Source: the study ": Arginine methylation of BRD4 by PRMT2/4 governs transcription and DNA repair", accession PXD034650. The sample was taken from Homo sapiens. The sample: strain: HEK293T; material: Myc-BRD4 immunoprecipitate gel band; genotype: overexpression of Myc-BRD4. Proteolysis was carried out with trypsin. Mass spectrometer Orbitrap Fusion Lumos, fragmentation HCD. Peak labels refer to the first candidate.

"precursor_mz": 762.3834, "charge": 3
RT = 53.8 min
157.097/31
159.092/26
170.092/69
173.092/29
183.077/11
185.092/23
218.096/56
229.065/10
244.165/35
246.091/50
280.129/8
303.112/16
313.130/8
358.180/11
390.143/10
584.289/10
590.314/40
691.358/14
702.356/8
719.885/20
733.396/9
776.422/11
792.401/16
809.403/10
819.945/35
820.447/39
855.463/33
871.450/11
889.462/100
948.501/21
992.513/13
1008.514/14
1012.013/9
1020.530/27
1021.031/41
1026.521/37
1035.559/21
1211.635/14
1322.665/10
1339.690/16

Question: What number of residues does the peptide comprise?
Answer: It contains 21 residues.

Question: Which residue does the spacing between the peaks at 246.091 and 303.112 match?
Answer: A residue mass of 57.021, that of glycine (G), matches the observed gap of 57.021.

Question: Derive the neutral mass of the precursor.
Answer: 2284.128 Da. Working: subtract the proton mass 1.00728 from the m/z, then multiply by 3.

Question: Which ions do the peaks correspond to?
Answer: y(6) 590.314; y(7) +T 691.358; y(9) +PT 889.462; y(10) +H 1026.521; y(11) +K(cam) 1211.635; y(12) +Q 1339.690; y(13)^2+ +V 719.885; y(14)^2+ +L 776.422; y(15)^2+ +S 819.945; y(16)^2+ +A 855.463; y(17)^2+ +W 948.501; y(19)^2+ +GS 1020.530; b(2) +NM 246.091; b(3) +G 303.112; b(4) +S 390.143; y(9)-H2O 871.450; y(10)-H2O 1008.514; y(12)-NH3 1322.665; y(19)-NH3^2+ 1012.013; b(2)-NH3 229.065; a(2) 218.096; int PS-CO 157.097; int TA 173.092; int PS 185.092; imm(W) 159.092; y(15)^2+ M+1 820.447; y(19)^2+ M+1 1021.031

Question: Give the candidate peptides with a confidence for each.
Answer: NMGSWASLVQK(cam)HPTTPSSTAK (90%)

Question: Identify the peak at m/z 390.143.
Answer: The annotation at m/z 390.143 is b(4), which stands for the first 4 residues (NMGS), charge 1+.

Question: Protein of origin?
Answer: Bromodomain-containing protein 4 (BRD4, O60885), residues 1198 to 1218.

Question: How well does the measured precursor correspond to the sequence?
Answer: theoretical_mz=762.3829; error=+0.6 ppm.

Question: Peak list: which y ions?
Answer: y6, y7, y9, y10, y11, y12, y13, y14, y15, y16, y17 and y19.